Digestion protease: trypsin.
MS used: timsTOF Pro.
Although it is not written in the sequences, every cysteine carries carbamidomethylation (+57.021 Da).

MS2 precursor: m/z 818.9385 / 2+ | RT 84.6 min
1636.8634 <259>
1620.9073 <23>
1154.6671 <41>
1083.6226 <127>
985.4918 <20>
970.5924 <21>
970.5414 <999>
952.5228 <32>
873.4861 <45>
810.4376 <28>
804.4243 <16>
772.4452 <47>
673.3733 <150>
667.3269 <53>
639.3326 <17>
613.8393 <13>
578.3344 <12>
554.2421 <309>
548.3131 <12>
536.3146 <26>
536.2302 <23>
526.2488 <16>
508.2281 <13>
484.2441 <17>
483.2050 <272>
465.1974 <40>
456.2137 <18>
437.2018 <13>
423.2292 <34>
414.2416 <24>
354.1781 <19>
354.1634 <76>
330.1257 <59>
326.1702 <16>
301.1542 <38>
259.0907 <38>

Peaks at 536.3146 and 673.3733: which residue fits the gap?
The residue mass of histidine (H) is 137.0589, which matches the gap of 137.0587.

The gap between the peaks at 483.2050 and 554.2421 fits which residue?
Observed difference: 71.0371. Matching residue: alanine (A). Residue mass: 71.0371.

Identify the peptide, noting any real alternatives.
[Gln->pyro-Glu]-QLEEAIPTVHLFTR, 0.99

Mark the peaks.
970.5414 -> y8 | 554.2421 -> b5 | 483.2050 -> b4 | 1636.8634 -> p | 673.3733 -> y5 | 1083.6226 -> y9 | 354.1634 -> b3 | 330.1257 -> int. EEA | 667.3269 -> b6 | 772.4452 -> y6 | 873.4861 -> y7 | 1154.6671 -> y10 | 465.1974 -> b4-H2O | 259.0907 -> int. EE | 423.2292 -> y3 | 952.5228 -> y8-H2O | 536.3146 -> y4 | 536.2302 -> b5-H2O | 639.3326 -> a6 | 526.2488 -> a5 | 326.1702 -> a3 | 548.3131 -> int. PTVHL

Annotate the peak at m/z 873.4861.
m/z 873.4861 represents y7, namely the last 7 residues (TVHLFTR), charge 1+.

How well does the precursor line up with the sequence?
Calculated m/z 818.9383 implies an error of +0.2 ppm.

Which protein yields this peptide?
Ig-like domain-containing protein (A0A8D0A6N3, Sander lucioperca), residues 201 to 214; it is shared, with other genes numbering 7.

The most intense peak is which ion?
m/z 970.5414 is assigned as y8, that is, the last 8 residues (PTVHLFTR), charge 1+.